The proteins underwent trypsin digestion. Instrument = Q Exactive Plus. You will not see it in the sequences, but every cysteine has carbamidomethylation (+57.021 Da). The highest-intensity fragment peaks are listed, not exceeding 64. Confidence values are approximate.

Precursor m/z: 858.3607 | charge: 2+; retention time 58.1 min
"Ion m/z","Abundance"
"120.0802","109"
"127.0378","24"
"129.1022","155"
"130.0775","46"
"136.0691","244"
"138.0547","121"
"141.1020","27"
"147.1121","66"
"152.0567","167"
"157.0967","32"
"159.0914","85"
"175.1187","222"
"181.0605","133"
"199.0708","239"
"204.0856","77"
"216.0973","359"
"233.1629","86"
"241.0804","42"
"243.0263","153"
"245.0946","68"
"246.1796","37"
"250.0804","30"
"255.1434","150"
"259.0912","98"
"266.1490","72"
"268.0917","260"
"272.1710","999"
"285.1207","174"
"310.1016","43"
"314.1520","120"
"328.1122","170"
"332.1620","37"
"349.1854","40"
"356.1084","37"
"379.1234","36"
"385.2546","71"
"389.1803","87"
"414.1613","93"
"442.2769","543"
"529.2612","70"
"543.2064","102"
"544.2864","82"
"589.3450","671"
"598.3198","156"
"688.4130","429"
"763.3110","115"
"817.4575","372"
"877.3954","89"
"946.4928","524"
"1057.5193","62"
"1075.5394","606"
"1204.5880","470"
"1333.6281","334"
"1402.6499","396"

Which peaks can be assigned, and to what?
- 175.1187: y1
- 272.1710: y2
- 385.2546: y3
- 442.2769: y4
- 589.3450: y5
- 688.4130: y6
- 817.4575: y7
- 946.4928: y8
- 1075.5394: y9
- 1204.5880: y10
- 1333.6281: y11
- 216.0973: b2
- 255.1434: y2-NH3
- 1402.6499: y12-H3PO4
- 199.0708: b2-NH3
- 285.1207: b3-H3PO4
- 414.1613: b4-H3PO4
- 543.2064: b5-H3PO4
- 241.0804: EE-H2O internal
- 259.0912: EE internal
- 120.0802: imm. F

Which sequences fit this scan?
SQS(ph)EEEEEVFGIPR (99%)